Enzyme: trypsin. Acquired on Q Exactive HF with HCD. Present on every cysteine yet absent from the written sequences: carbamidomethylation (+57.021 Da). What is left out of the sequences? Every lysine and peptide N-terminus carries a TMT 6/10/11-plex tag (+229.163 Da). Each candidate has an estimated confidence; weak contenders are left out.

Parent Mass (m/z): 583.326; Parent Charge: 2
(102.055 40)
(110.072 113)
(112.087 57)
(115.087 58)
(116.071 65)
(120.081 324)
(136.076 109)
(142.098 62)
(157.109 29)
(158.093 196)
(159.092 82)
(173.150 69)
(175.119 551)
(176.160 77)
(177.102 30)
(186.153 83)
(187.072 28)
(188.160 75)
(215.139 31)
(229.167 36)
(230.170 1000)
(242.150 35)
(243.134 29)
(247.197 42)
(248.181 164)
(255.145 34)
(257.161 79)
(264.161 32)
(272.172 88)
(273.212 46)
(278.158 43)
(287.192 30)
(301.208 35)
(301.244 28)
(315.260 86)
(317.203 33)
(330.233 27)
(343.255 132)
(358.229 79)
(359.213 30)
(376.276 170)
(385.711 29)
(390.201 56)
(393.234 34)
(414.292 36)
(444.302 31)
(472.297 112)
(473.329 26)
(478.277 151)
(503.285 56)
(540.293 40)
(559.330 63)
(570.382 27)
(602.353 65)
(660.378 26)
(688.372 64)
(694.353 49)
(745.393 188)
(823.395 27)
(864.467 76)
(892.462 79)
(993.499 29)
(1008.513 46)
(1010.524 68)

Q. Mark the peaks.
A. 102.055 immonium E, 112.087 immonium R-NH3, 120.081 immonium F, 157.109 y1-H2O, 158.093 y1-NH3, 175.119 y1, 230.170 intact tag, 257.161 y2-NH3, 315.260 a1, 343.255 b1, 444.302 a2, 472.297 b2, 478.277 y4, 559.330 b3, 660.378 a4, 688.372 b4, 694.353 y6, 745.393 b5, 823.395 y7, 864.467 a6, 892.462 b6

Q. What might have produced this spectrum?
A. {"LESEGFVR": 0.99}

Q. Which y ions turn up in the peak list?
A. y1, y4, y6 and y7.

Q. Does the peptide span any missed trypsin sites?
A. No missed sites.

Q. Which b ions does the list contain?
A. b1, b2, b3, b4, b5 and b6.